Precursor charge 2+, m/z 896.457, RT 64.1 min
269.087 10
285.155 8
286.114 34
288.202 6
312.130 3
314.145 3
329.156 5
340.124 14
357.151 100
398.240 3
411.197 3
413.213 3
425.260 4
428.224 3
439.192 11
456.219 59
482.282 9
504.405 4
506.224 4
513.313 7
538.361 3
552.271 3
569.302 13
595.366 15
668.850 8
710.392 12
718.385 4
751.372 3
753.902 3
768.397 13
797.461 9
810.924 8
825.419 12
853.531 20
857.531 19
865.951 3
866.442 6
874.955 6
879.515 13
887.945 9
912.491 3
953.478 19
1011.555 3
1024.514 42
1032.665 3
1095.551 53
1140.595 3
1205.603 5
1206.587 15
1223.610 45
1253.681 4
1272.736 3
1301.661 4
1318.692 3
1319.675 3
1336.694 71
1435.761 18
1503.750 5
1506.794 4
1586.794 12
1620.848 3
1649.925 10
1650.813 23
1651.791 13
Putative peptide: (carb)-QNAVLQAAQDDLGHLR
Confidence in the match: almost certain
Chemical formula: C74H122N26O26 | Share of listed intensity explained: 77% | Protein's organism: Homo sapiens | Neutral mass: 1790.899 Da
Assigned peaks: 269.087 = b2-NH3, 285.155 = NAV internal, 286.114 = b2, 288.202 = y2, 329.156 = a3, 340.124 = b3-NH3, 357.151 = b3, 398.240 = NAVL internal, 425.260 = y3, 428.224 = a4, 439.192 = b4-NH3, 456.219 = b4, 482.282 = y4, 552.271 = b5-NH3, 569.302 = b5, 595.366 = y5, 668.850 = y12²⁺, 710.392 = y6, 718.385 = y13²⁺, 751.372 = b7-NH3, 753.902 = y14²⁺, 768.397 = b7, 810.924 = y15²⁺, 825.419 = y7, 887.945 = p-NH3²⁺, 953.478 = y8, 1024.514 = y9, 1095.551 = y10, 1205.603 = y11-H2O, 1206.587 = y11-NH3, 1223.610 = y11, 1318.692 = y12-H2O, 1319.675 = y12-NH3, 1336.694 = y12, 1435.761 = y13, 1506.794 = y14, 1620.848 = y15

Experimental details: Species: Homo sapiens. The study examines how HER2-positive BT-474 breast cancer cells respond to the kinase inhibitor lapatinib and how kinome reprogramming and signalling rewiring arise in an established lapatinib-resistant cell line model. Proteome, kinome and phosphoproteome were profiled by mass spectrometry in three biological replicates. The digestion used trypsin. The fragments were produced by HCD.